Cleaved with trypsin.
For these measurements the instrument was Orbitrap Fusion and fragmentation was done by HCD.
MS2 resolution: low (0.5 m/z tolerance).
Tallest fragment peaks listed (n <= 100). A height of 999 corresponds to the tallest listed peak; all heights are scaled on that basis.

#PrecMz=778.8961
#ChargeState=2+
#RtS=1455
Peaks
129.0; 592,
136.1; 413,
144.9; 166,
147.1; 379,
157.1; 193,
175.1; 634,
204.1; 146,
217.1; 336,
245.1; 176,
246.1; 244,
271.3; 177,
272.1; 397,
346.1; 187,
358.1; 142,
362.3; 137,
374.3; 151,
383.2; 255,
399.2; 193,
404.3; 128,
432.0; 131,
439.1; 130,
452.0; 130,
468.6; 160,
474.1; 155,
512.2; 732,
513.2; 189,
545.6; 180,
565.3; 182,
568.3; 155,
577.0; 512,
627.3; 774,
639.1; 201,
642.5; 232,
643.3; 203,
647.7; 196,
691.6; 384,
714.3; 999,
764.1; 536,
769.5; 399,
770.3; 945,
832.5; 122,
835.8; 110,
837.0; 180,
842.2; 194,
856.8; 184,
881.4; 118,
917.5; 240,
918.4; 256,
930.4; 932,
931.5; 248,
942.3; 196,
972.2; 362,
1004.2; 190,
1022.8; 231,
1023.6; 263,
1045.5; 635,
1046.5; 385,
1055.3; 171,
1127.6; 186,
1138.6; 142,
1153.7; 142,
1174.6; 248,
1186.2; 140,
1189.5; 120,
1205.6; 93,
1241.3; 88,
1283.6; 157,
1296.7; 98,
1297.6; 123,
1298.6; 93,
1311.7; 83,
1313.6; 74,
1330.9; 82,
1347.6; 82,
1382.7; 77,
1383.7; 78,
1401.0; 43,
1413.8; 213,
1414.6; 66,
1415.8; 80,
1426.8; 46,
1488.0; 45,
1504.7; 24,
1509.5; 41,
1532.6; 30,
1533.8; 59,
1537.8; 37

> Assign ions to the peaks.
175.1 [y1+]; 246.1 [y2+]; 383.2 [y3+]; 512.2 [y4+]; 627.3 [y5+]; 942.3 [y8+]; 245.1 [b2+]; 346.1 [b3+]; 714.3 [b6+]; 930.4 [b8+]; 1045.5 [b9+]; 1174.6 [b10+]; 1311.7 [b11+]; 1382.7 [b12+]; 157.1 [y1-H2O+]; 217.1 [a2+]; 770.3 [prec-H2O++]; 513.2 [y4+ isotope]; 931.5 [b8+ isotope]; 1046.5 [b9+ isotope]; 1383.7 [b12+ isotope]

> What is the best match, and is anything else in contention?
MLTIRVTDDEHAR
Conf.: 0.99

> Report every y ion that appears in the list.
y1, y2, y3, y4, y5 and y8.